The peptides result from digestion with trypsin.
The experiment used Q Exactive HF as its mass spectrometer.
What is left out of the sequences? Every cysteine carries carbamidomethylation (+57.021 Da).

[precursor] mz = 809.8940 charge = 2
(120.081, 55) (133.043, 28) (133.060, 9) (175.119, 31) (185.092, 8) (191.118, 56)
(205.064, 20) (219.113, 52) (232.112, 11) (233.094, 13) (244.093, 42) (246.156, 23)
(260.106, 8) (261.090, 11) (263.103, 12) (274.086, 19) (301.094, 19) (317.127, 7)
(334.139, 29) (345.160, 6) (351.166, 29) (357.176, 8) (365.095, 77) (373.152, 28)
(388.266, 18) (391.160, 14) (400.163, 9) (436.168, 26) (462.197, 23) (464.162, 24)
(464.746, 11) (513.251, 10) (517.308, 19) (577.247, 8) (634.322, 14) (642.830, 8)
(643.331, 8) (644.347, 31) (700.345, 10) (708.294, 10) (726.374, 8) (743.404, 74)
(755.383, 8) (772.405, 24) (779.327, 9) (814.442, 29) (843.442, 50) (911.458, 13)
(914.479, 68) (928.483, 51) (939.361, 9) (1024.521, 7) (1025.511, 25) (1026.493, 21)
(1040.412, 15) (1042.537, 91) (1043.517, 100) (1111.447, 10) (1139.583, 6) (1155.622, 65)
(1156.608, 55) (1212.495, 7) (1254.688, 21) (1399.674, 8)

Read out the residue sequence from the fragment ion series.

The precursor ion at m/z 809.8940 carries charge 2+, so its neutral mass is 1617.773 Da.

y series, read from the C-terminus, beginning at water plus a proton (19.018):
y1 175.119: +156.101 = R
y2 246.156: +71.037 = A
y ion 644.347: +398.191 = an unresolved gap
y ion 772.405: +128.058 = Q
y ion 843.442: +71.037 = A
y ion 914.479: +71.037 = A
y ion 1042.537: +128.058 = Q
y ion 1155.622: +113.085 = L/I
y ion 1254.688: +99.066 = V
From: last y ion; to: whole peptide (MH+); difference: 364.09 = an unresolved gap

Series: b; read from: N-terminus; start: a proton (1.007):
b2 205.064: +204.057 = a gap that fits G + M(+15.99) (order open)
b3 365.095: +160.031 = C(+57.02)
b4 464.162: +99.067 = V
b5 577.247: +113.085 = L/I

So far the sequence reads {204.057}CVLQAAQ{398.191}AR, with masses in place of the unread parts. I and L are not distinguished.

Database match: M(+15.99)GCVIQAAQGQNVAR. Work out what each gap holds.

204.057 = M(+15.99)G (calculated 204.057)
398.191 = GQNV (calculated 398.191)
Peptide mass: 1617.772 Da (calculated).

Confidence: 99%
Peak labels: {"imm C(cam)": 133.043, "y1": 175.119, "b2": 205.064, "y2": 246.156, "b3-CH4SO": 301.094, "int(GCV)": 317.127, "b3": 365.095, "b4-CH4SO": 400.163, "a4": 436.168, "b4": 464.162, "b5-CH4SO": 513.251, "b5": 577.247, "y6": 644.347, "y7-NH3": 755.383, "y7": 772.405, "y8": 843.442, "y9": 914.479, "y10-NH3": 1025.511, "y10": 1042.537, "y11": 1155.622, "y12": 1254.688}